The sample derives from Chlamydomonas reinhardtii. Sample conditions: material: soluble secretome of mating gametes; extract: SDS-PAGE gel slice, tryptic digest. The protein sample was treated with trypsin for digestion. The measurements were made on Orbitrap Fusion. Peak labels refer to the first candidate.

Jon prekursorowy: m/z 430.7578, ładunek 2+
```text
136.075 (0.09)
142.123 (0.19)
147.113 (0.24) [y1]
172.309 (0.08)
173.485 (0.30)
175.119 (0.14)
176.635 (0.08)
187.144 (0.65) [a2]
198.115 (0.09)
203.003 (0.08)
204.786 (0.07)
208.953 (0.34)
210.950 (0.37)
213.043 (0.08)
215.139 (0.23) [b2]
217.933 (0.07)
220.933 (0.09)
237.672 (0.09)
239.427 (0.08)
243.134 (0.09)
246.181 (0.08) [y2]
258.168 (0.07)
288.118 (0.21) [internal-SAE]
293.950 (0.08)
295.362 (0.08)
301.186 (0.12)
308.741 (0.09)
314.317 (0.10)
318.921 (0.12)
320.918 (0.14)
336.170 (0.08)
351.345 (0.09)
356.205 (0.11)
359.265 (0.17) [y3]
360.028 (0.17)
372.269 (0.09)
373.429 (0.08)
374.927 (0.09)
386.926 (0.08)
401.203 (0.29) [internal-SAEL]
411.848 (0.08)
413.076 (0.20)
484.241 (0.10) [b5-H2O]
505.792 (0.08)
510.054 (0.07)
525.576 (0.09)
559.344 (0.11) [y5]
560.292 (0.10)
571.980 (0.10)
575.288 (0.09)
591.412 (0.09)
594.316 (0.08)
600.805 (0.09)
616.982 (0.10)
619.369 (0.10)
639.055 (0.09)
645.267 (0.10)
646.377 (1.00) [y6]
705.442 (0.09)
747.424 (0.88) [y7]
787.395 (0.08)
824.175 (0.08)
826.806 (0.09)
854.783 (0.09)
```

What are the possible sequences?
ITSAELVK
Probability: 0.99
Next best: none close

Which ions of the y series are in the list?
y1, y2, y3, y5, y6 and y7.